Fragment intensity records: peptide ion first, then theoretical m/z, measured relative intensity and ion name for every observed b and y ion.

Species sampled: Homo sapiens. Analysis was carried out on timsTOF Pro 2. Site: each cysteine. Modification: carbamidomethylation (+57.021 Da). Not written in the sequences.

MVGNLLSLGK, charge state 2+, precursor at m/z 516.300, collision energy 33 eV
204.134 | 92 "y(2)"
317.218 | 100 "y(3)"
404.250 | 71 "y(4)"
517.334 | 71 "y(5)"
630.419 | 21 "y(6)"
744.461 | 33 "y(7)"
801.483 | 71 "y(8)"
900.551 | 20 "y(9)"

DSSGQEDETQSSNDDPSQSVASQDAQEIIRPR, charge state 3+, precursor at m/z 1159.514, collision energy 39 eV
475.178 | 32 "b(5)"
604.221 | 75 "b(6)"
613.336 | 75 "y(10)^2+"
654.441 | 56 "y(5)"
656.852 | 100 "y(11)^2+"
692.371 | 54 "y(12)^2+"
783.484 | 39 "y(6)"
849.450 | 51 "y(15)^2+"
999.006 | 49 "y(18)^2+"
1077.397 | 65 "b(10)"
1157.057 | 48 "y(21)^2+"
1595.558 | 23 "b(15)"

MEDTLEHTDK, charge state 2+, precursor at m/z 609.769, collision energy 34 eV
261.090 | 78 "b(2)"
363.187 | 42 "y(3)"
477.165 | 100 "b(4)"
500.246 | 100 "y(4)"
629.289 | 58 "y(5)"
742.373 | 10 "y(6)"
843.421 | 83 "y(7)"
958.448 | 62 "y(8)"
1087.490 | 31 "y(9)"